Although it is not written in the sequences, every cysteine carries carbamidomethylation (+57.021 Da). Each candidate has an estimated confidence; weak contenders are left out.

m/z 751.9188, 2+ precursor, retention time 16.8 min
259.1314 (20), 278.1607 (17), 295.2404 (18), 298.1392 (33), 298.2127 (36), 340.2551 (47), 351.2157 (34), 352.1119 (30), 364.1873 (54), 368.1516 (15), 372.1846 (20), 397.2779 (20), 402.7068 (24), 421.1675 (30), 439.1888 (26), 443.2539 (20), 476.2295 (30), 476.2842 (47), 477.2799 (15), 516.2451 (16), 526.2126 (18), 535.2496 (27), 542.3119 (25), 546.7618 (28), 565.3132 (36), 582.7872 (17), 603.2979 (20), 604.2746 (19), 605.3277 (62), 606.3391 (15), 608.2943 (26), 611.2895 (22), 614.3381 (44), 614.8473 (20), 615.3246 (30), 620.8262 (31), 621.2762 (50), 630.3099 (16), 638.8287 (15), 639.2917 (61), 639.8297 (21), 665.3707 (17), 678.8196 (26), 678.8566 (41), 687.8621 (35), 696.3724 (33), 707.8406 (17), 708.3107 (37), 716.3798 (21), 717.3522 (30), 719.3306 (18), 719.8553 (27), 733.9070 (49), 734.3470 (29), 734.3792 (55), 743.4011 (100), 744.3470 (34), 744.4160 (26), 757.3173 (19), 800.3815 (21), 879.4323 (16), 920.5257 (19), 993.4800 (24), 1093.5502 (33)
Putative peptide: ILLAVNHEHTVEK (99%)
Formula: C67H111N19O20; Explained intensity: 20%; Observed mass: 1501.823 Da; Order taken from the database: V5-N6, H7-V11
Annotation: 879.4323 (y7) | 546.7618 (y9++) | 638.8287 (y11++) | 340.2551 (b3) | 614.3381 (b11++) | 678.8566 (b12++) | 630.3099 (y11-NH3++) | 605.3277 (b11-H2O++) | 743.4011 (parent-NH3++)

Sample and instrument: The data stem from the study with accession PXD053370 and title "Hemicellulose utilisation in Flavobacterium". Origin (species): Flavobacterium sp. F52. Experimental condition: strain: DSM2064 (UW101); material: whole cells; medium: minimal A medium with xyloglucan. Digest: trypsin. Acquisition instrument: Orbitrap Fusion.